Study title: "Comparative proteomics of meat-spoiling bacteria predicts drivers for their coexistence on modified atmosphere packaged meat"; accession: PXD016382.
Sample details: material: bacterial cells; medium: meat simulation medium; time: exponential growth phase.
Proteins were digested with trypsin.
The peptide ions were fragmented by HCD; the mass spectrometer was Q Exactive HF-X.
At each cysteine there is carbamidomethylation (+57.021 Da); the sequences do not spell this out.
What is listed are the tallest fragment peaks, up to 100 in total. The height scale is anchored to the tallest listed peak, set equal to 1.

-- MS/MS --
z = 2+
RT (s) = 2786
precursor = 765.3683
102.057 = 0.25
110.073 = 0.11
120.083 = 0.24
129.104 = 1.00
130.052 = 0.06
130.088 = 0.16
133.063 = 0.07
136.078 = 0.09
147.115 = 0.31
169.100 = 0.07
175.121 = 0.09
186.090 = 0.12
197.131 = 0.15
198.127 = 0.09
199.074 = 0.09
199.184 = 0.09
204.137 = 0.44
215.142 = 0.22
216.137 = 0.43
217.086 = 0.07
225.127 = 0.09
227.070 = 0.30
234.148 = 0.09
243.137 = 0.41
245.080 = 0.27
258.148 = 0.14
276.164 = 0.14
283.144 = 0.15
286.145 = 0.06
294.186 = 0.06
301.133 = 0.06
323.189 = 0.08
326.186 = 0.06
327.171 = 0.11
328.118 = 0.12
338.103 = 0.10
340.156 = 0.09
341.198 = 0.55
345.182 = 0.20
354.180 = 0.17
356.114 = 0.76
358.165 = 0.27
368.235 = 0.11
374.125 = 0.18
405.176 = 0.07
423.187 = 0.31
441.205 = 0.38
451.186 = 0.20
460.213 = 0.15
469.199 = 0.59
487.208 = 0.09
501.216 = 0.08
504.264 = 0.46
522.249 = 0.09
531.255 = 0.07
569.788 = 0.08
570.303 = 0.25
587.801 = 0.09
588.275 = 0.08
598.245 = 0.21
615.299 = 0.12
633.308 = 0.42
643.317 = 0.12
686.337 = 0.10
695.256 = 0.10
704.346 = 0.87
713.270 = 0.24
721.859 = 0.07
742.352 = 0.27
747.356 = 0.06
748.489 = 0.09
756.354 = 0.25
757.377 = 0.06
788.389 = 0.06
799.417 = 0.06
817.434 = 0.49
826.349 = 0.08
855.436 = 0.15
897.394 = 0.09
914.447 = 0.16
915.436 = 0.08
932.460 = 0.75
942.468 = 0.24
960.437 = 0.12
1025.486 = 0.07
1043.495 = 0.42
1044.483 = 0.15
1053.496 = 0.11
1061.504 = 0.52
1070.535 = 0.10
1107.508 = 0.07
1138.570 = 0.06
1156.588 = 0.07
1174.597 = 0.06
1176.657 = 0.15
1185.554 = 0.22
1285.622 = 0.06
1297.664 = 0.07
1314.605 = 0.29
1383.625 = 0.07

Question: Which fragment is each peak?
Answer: y1 +K 147.115, y4 +FFE 570.303, y6 +GD 742.352, y7 +L 855.436, y8 +S 942.468, y9 +Q 1070.535, y10 +D 1185.554, y11 +E 1314.605, y12++ +K 721.859, b2 +SK 216.137, b3 +E 345.182, b4 +D 460.213, b5 +Q 588.275, b7 +SL 788.389, b9 +GD 960.437, b10 +F 1107.508, b12 +FE 1383.625, y1-H2O 129.104, y1-NH3 130.088, y2-H2O 258.148, y9-NH3 1053.496, b2-H2O 198.127, b3-H2O 327.171, Imm-E 102.057, Imm-F 120.083

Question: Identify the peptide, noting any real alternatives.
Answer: SKEDQSLGDFFEK [high]

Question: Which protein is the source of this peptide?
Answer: Coproporphyrinogen III oxidase (hemG, A0A1D2L3L6, Brochothrix thermosphacta), residues 138 to 150.

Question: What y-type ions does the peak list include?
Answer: y1, y4, y6, y7, y8, y9, y10, y11 and y12.

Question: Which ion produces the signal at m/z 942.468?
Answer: For m/z 942.468, the assignment is y8: the last 8 residues (SLGDFFEK), charge 1+.